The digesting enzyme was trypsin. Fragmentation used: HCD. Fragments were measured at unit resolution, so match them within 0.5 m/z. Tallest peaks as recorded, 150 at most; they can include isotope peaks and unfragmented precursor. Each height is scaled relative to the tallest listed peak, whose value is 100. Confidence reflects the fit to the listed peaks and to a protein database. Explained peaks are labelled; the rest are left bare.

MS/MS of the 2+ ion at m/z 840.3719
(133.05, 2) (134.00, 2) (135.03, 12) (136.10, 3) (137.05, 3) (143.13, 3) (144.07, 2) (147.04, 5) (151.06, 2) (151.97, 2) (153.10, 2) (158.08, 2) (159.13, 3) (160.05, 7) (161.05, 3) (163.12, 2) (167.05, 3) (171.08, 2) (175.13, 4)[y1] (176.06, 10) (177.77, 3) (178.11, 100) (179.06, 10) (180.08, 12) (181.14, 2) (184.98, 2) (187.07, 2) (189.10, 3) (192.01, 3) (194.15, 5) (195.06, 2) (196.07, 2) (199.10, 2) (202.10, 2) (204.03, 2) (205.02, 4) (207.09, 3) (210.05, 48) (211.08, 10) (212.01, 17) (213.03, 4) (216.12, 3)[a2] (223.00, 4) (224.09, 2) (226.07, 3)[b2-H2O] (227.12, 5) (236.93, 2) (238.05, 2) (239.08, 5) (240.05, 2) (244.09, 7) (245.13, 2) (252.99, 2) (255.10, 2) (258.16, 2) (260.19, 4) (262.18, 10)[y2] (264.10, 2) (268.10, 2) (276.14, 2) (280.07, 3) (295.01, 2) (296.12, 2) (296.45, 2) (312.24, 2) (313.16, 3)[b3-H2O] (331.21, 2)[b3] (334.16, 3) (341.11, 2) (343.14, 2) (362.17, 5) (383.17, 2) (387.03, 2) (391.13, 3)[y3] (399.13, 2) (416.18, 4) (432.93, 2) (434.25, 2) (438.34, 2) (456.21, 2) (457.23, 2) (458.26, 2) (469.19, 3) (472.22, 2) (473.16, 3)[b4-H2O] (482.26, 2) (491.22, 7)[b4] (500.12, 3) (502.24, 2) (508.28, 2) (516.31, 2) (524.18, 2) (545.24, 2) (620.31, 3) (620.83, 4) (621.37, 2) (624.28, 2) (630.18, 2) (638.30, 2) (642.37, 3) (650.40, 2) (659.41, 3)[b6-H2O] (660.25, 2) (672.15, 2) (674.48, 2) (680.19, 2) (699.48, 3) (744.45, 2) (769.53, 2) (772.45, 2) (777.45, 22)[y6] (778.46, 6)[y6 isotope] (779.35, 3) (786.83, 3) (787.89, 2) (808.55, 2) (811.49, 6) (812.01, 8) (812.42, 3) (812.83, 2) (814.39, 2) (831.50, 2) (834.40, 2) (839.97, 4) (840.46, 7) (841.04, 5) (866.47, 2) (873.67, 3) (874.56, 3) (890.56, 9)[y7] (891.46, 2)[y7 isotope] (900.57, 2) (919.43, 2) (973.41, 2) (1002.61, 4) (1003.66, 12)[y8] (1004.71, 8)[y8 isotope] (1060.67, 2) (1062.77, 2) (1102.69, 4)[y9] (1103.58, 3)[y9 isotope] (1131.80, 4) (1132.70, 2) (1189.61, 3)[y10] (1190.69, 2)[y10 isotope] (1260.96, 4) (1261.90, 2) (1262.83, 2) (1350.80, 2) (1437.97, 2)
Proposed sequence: (+57.02)-GESC(+57.02)SVLLPC(+57.02)EESR
Est. probability: 70%
Precursor neutral mass: 1678.729 Da